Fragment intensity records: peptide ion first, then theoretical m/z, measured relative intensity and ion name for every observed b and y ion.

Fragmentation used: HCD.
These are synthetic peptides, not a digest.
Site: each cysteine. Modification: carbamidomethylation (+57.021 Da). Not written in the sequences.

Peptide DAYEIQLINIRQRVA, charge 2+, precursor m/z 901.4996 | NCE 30
187.07 2 b(2)
345.22 3 y(3)
350.13 11 b(3)
473.28 9 y(4)
479.18 22 b(4)
485.30 2 y(8) 2+
541.84 3 y(9) 2+
592.26 7 b(5)
605.87 3 y(10) 2+
629.38 2 y(5)
662.41 30 y(11) 2+
720.32 6 b(6)
726.94 2 y(12) 2+
807.44 22 b(13) 2+
808.47 9 y(13) 2+
833.40 8 b(7)
843.99 100 y(14) 2+
856.51 3 y(7)
856.98 7 b(14) 2+
946.49 3 b(8)
1082.68 3 y(9)
1210.74 3 y(10)
1323.82 2 y(11)
1329.72 3 b(11)

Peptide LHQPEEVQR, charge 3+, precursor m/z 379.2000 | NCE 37
175.12 43 y(1)
251.15 100 b(2)
303.18 47 y(2)
379.21 87 b(3)
402.25 43 y(3)
531.29 36 y(4)
605.30 2 b(5)
660.33 4 y(5)
757.38 1 y(6)

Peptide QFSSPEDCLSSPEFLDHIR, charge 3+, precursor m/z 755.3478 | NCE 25
175.12 4 y(1)
213.13 2 y(3) 2+
276.13 9 b(2)
288.20 2 y(2)
363.17 2 b(3)
400.72 5 y(6) 2+
425.26 5 y(3)
513.77 31 y(8) 2+
540.29 6 y(4)
557.29 15 y(9) 2+
600.80 11 y(10) 2+
653.37 5 y(5)
657.35 4 y(11) 2+
737.36 19 y(12) 2+
791.32 2 b(7)
794.87 12 y(13) 2+
800.44 6 y(6)
859.40 9 y(14) 2+
907.92 100 y(15) 2+
929.48 4 y(7)
951.44 18 y(16) 2+
994.95 48 y(17) 2+
1026.54 34 y(8)
1068.49 6 y(18) 2+
1113.57 11 y(9)
1200.60 15 y(10)

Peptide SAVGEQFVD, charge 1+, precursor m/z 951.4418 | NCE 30
159.08 35 b(2)
233.11 22 y(2)
258.14 79 b(3)
315.17 42 b(4)
380.18 18 y(3)
444.21 94 b(5)
508.24 34 y(4)
572.27 94 b(6)
719.34 100 b(7)
793.37 9 y(7)
818.40 16 b(8)

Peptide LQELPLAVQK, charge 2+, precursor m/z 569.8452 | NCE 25
147.11 3 y(1)
242.15 61 b(2)
275.17 6 y(2)
328.21 5 y(6) 2+
371.19 38 b(3)
374.24 4 y(3)
445.28 5 y(4)
484.28 15 b(4)
513.30 12 y(9) 2+
558.36 2 y(5)
655.41 80 y(6)
694.41 1 b(6)
765.45 2 b(7)
768.50 28 y(7)
864.52 2 b(8)
897.54 100 y(8)
992.58 1 b(9)
1025.60 2 y(9)

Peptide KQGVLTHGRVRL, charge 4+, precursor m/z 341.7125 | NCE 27
246.49 6 y(6) 3+
257.16 4 b(2)
280.17 3 y(7) 3+
300.70 9 y(5) 2+
314.18 6 b(3)
317.87 3 y(8) 3+
369.23 43 y(6) 2+
411.24 11 b(8) 2+
413.25 14 b(4)
419.75 100 y(7) 2+
476.30 46 y(8) 2+
525.83 3 y(9) 2+
526.33 5 b(5)
554.34 4 y(10) 2+

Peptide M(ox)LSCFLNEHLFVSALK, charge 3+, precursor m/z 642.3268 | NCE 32
147.11 86 y(1)
260.20 47 y(2)
261.13 100 b(2)
331.23 21 y(3)
348.16 22 b(3)
418.27 58 y(4)
457.78 31 y(8) 2+
517.33 27 y(5)
522.30 7 y(9) 2+
574.75 5 b(9) 2+
579.32 46 y(10) 2+
631.29 7 b(10) 2+
635.86 60 y(11) 2+
655.26 3 b(5)
664.40 65 y(6)
704.82 2 b(11) 2+
709.40 58 y(12) 2+
777.49 51 y(7)
789.41 39 y(13) 2+
832.93 92 y(14) 2+
914.55 31 y(8)
1043.59 18 y(9)
1157.63 32 y(10)
1261.57 2 b(10)
1270.72 17 y(11)
1417.78 7 y(12)

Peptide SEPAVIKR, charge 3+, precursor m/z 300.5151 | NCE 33
175.12 61 y(1)
208.65 2 y(3) 2+
217.08 12 b(2)
258.19 4 y(4) 2+
293.71 5 y(5) 2+
303.21 21 y(2)
342.23 11 y(6) 2+
416.30 50 y(3)
515.37 63 y(4)
586.40 100 y(5)

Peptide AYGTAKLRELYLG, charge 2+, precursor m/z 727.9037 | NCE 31
189.12 50 y(2)
235.11 66 b(2)
292.13 52 b(3)
352.19 17 y(3)
393.18 31 b(4)
464.21 13 b(5)
495.77 27 b(9) 2+
552.31 59 b(10) 2+
582.34 19 y(10) 2+
610.85 67 y(11) 2+
633.85 100 b(11) 2+
690.39 66 b(12) 2+
692.39 54 y(12) 2+
705.39 16 b(7)
750.41 28 y(6)
863.50 62 y(7)
990.54 15 b(9)
991.59 72 y(8)
1062.63 63 y(9)
1103.62 44 b(10)
1163.68 23 y(10)
1220.70 85 y(11)
1266.68 49 b(11)

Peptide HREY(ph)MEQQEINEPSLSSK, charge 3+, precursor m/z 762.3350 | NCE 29
147.11 3 y(1)
234.14 3 y(2)
294.17 3 b(2)
309.68 2 y(6) 2+
321.18 15 y(3)
333.62 2 b(4) 2+
399.14 2 b(5) 2+
463.66 19 b(6) 2+
527.69 46 b(7) 2+
591.72 62 b(8) 2+
618.35 67 y(6)
656.24 100 b(9) 2+
666.24 7 b(4)
712.79 16 b(10) 2+
747.39 14 y(7)
769.81 13 b(11) 2+
797.28 10 b(5)
834.33 18 b(12) 2+
861.43 73 y(8)
926.32 31 b(6)
974.52 41 y(9)
1054.38 33 b(7)
1103.56 30 y(10)
1182.44 8 b(8)
1231.62 8 y(11)
1311.48 10 b(9)

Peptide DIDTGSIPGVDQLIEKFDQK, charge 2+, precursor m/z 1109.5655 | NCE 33
147.11 4 y(1)
229.12 22 b(2)
275.17 22 y(2)
344.15 28 b(3)
390.20 12 y(3)
445.19 26 b(4)
502.21 20 b(5)
537.27 20 y(4)
589.25 52 b(6)
665.36 31 y(5)
702.33 8 b(7)
710.38 2 y(12) 2+
758.90 60 y(13) 2+
794.40 34 y(6)
815.45 6 y(14) 2+
907.49 22 y(7)
938.00 2 y(17) 2+
1020.57 12 y(8)
1148.63 17 y(9)
1263.66 13 y(10)
1419.75 8 y(12)
1516.80 100 y(13)
1629.88 2 y(14)